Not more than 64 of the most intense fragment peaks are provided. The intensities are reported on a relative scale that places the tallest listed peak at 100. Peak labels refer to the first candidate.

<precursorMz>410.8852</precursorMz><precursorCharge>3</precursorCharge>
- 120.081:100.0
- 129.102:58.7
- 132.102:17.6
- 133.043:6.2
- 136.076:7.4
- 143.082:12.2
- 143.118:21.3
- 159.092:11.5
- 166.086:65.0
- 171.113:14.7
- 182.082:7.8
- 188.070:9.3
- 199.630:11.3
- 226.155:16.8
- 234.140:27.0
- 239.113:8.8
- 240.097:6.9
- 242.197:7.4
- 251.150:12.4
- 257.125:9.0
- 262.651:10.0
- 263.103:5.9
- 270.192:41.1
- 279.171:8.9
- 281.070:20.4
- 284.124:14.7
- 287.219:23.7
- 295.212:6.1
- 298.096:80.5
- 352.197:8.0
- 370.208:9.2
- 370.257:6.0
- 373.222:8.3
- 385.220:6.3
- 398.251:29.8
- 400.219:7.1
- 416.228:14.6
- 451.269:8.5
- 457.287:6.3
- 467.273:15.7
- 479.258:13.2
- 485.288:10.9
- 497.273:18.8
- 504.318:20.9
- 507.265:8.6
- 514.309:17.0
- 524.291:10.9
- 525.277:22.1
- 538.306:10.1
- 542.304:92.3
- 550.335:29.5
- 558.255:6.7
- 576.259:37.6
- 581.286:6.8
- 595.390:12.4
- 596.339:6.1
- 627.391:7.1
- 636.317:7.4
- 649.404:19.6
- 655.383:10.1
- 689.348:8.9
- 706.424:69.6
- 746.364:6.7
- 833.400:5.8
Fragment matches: y(1) +F (166.086), y(2) +L (279.171), y(3) +H (416.228), y(4) +C[+57.0215] (576.259), y(5) +I (689.348), y(6) +G (746.364), y(7) +S (833.400), b(2) +RL (270.192), b(3) +Q (398.251), b(3)^2 (199.630), b(4) +S (485.288), b(5) +G (542.304), b(6) +I (655.383), b(4)-18 (467.273), b(4)-18^2 (234.140), b(5)-18 (524.291), b(5)-17 (525.277), b(5)-18^2 (262.651), a(2) (242.197), a(3) (370.257), a(4) (457.287), a(5) (514.309), a(6) (627.391), internal GI-28 (143.118), internal GI (171.113), internal HL (251.150), internal C[+57.0215]H (298.096), immonium F (120.081), immonium C(cam) (133.043)
Likeliest peptide: RLQSGIC[+57.0215]HLF (almost certain, 99%)
Modifications: carbamidomethylation on C7; Molecular formula: C54H87N17O14S; Precursor error: -0.1 ppm; Explained intensity: 58%; Cleavages seen: 8 of 9; From protein: Aspartate--tRNA ligase, cytoplasmic (DARS1, P14868); Species: Homo sapiens; Residues the ladder does not order: R1-L2

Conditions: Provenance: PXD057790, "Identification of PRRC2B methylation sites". Derived from Homo sapiens. Sample conditions: strain: HEK 293T; extract: chymotrypsin digest. The digestion used chymotrypsin. Setup: Q Exactive, HCD.